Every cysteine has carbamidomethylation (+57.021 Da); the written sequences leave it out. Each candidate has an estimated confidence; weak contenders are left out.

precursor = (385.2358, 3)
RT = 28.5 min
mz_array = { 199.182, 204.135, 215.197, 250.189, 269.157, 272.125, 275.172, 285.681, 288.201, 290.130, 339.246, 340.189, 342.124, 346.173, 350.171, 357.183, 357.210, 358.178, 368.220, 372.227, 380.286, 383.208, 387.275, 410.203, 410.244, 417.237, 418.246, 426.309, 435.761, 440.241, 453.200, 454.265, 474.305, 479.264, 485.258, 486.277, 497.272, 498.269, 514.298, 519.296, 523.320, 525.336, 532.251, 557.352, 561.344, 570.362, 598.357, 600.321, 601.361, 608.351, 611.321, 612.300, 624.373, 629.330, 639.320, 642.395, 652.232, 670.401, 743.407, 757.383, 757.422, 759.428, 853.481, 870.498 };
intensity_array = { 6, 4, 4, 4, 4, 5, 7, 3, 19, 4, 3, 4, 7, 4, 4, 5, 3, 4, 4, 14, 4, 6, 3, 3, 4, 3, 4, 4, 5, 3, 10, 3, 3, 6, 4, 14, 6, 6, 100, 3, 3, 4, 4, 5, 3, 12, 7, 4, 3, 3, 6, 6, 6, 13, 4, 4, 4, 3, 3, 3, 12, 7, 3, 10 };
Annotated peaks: 288.20: y2 +IR; 514.30: y4 +PE; 629.33: y5 +D; 757.42: y6 +K; 870.50: y7 +L; 435.76: y7 2+; 497.27: y4-NH3; 611.32: y5-H2O; 612.30: y5-NH3; 853.48: y7-NH3; 519.30: y9-NH3 2+; 340.19: PEI internal; 426.31: ALLK internal; 454.27: LKDP internal
First choice: VALLKDPEIR (confident)
Calculated mass: 1152.6867 Da
Share of listed intensity explained: 45%
Cleavages seen: 5 of 9
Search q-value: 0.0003
Protein match: Cell elongation specific D,D-transpeptidase (CCNA_01615, A0A0H3C8J0)
Protein's organism: Caulobacter vibrioides
Measured neutral mass: 1152.686 Da
Stretches of unproven order: V1-L3, P7-E8, I9-R10

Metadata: The sample derives from Caulobacter vibrioides NA1000. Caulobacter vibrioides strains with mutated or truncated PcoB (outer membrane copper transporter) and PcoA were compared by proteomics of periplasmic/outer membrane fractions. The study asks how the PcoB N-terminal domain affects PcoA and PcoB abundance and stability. Recorded for this sample: strain: NA1000; medium: PYE. The digesting enzyme was trypsin. Analysis was carried out on timsTOF Pro.